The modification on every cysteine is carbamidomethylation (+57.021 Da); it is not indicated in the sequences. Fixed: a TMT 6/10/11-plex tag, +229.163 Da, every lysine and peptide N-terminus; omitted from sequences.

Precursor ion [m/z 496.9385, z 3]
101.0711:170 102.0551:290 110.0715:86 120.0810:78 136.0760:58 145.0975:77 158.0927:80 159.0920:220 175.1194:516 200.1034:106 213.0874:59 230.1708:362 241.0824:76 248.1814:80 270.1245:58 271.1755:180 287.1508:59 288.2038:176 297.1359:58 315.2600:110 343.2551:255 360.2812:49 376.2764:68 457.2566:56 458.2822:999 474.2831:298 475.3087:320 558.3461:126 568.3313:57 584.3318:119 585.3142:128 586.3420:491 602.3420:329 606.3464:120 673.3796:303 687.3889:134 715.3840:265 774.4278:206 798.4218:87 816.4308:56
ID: LDQETAQWLR
Posterior probability: 0.99
Other contenders: none close
PTMs: only the fixed ones; Chemical formula: C63[13C]4H106N17[15N]O20; Calculated monoisotopic mass: 1487.7935 Da; Mass error: +0.1 ppm; Intensity explained: 83%; Cleavages seen: 9 of 9; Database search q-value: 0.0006; Organism: Homo sapiens; Precursor neutral mass: 1487.794 Da; Order not shown by the fragments: none
Peak assignments:
175.1194: y1
288.2038: y2
474.2831: y3
602.3420: y4
673.3796: y5
774.4278: y6
343.2551: b1
458.2822: b2
586.3420: b3
715.3840: b4
816.4308: b5
158.0927: y1-17
271.1755: y2-17
457.2566: y3-17
584.3318: y4-18
585.3142: y4-17
568.3313: b3-18
798.4218: b5-18
315.2600: a1
558.3461: a3
687.3889: a4
200.1034: int AQ
101.0711: imm(Q)
102.0551: imm(E)
159.0920: imm(W)
230.1708: cleaved tag

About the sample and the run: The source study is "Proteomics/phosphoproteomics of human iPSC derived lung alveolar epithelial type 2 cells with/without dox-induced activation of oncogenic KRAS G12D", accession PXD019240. Species: Homo sapiens. Recorded for this sample: strain: iPSC line with NKX2-1 GFP and SFTPC tdTomato reporters; material: iPSC-derived alveolar epithelial type 2 cells; genotype: doxycycline-inducible KRAS G12D in AAVS1; extract: whole proteome; tmt mix: doxycycline vs vehicle. Peptides were produced with trypsin as the protease. Spectra were acquired on Q Exactive HF-X. Note that fragments of known charge are reported as if singly charged.